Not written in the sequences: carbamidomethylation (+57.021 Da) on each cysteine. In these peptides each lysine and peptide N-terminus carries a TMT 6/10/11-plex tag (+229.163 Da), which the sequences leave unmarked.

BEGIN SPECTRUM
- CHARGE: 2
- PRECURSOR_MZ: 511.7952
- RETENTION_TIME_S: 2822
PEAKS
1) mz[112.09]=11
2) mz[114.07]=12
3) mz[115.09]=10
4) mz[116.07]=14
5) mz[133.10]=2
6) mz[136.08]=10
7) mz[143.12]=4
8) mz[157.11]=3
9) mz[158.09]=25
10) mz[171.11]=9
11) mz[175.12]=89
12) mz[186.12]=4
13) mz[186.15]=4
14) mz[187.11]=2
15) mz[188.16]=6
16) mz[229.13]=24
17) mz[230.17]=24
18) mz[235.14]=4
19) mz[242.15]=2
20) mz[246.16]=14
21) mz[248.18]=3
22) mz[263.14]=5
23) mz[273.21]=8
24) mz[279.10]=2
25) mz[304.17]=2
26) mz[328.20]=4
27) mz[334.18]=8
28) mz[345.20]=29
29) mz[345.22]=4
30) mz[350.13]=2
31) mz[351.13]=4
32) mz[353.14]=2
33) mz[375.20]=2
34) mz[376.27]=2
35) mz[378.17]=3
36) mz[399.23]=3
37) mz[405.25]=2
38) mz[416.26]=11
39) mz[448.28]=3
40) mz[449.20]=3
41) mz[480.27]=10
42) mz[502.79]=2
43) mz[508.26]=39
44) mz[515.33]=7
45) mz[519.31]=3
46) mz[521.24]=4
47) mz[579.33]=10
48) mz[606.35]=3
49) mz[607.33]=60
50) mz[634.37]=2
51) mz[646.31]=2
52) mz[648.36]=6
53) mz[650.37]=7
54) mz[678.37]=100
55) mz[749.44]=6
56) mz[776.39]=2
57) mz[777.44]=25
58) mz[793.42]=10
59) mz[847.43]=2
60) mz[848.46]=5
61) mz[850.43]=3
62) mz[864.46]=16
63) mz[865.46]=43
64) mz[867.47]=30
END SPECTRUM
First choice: DYVAVAR 0.99
Modifications: only the fixed ones | Formula: C43[13C]4H76N11[15N]O13 | Calculated mass: 1021.5759 Da | Error: -0.1 ppm | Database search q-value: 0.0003 | Organism: Homo sapiens | Measured neutral mass: 1021.576 Da
Fragment ions: 175.12 y1, 246.16 y2, 345.22 y3, 416.26 y4, 515.33 y5, 345.20 b1, 508.26 b2, 607.33 b3, 678.37 b4, 777.44 b5, 157.11 y1-18, 158.09 y1-17, 229.13 y2-17, 328.20 y3-17, 399.23 y4-17, 480.27 a2, 579.33 a3, 650.37 a4, 749.44 a5, 502.79 prec-18(2+), 143.12 int. VA-28, 171.11 int. VA, 235.14 int. YV-28, 242.15 int. AVA, 263.14 int. YV, 334.18 int. YVA, 112.09 imm R-17, 136.08 imm Y, 230.17 intact tag

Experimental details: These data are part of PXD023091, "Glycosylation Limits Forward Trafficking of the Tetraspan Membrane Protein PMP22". Taxonomy: Homo sapiens. Experimental condition: strain: HEK293; material: cell lysate; treatment: anti-myc co-immunoprecipitation (PMP22 bait); extract: anti-myc immunoprecipitate; method: TMT 6-plex, MudPIT LC-MS/MS. Cleavage enzyme: trypsin. These are HCD spectra.